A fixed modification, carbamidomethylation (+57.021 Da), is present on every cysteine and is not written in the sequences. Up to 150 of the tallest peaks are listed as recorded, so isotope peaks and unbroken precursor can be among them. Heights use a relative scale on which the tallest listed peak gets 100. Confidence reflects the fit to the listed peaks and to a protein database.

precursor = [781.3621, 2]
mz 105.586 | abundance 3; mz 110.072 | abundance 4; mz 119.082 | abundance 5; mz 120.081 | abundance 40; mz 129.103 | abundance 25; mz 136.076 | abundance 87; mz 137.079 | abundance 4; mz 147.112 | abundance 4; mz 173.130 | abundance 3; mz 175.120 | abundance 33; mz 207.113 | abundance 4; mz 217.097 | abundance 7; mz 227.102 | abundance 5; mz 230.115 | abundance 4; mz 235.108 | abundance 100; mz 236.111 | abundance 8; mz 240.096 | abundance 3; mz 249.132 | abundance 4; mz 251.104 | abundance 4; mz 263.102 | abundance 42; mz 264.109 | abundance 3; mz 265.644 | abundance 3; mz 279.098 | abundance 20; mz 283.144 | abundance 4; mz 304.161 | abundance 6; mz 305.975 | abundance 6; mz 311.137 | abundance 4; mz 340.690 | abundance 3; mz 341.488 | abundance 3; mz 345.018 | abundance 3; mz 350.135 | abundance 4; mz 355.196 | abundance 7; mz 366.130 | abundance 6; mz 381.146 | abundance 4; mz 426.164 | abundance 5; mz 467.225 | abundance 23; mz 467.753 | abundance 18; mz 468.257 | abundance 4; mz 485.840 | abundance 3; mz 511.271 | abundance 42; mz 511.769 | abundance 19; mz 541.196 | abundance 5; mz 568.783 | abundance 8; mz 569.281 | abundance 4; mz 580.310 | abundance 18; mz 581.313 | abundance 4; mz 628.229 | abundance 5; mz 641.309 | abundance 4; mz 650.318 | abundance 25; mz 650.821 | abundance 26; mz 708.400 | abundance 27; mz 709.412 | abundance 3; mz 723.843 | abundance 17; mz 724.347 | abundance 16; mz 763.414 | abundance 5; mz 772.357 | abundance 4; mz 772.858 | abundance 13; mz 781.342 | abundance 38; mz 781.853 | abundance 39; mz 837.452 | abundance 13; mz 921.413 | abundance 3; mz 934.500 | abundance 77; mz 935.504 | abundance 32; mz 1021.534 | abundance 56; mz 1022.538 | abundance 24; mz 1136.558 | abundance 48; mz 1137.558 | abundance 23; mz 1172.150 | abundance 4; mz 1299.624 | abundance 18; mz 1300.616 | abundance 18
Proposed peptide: N[Deamidated]FYDSPEKIYER (confidence 0.99)
PTMs: deamidation on N1; Calculated monoisotopic mass: 1560.7096 Da; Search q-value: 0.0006; Measured neutral mass: 1560.710 Da
Peaks accounted for: [(120.081, "imm. F"), (136.076, "imm. Y"), (137.079, "imm. Y M+1"), (175.120, "y1+"), (227.102, "int. PE"), (235.108, "a2+"), (236.111, "a2+ M+1"), (251.104, "int. YD-CO"), (263.102, "b2+"), (279.098, "int. YD"), (283.144, "int. FY-CO"), (304.161, "y2+"), (311.137, "int. FY"), (355.196, "int. PEK"), (366.130, "int. YDS"), (426.164, "b3+"), (467.225, "y3+"), (467.753, "y7++"), (468.257, "y7++ M+1"), (511.271, "y8++"), (511.769, "y8++ M+1"), (541.196, "b4+"), (568.783, "y9++"), (569.281, "y9++ M+1"), (580.310, "y4+"), (581.313, "y4+ M+1"), (628.229, "b5+"), (641.309, "y10-H2O++"), (650.318, "y10++"), (650.821, "y10++ M+1"), (708.400, "y5+"), (723.843, "y11++"), (724.347, "y11++ M+1"), (772.357, "precursor-H2O++"), (772.858, "precursor-NH3++"), (837.452, "y6+"), (934.500, "y7+"), (935.504, "y7+ M+1"), (1021.534, "y8+"), (1022.538, "y8+ M+1"), (1136.558, "y9+"), (1137.558, "y9+ M+1"), (1299.624, "y10+"), (1300.616, "y10+ M+1")]

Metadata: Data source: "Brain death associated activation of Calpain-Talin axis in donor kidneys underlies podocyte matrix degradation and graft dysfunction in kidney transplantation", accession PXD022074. Sample organism: Homo sapiens. Recorded for this sample: run type: fraction series; material: kidney cortex biopsy, pooled; fraction: gel slice 22. Proteins were proteolysed with trypsin. Mass spectrometer: Q Exactive HF.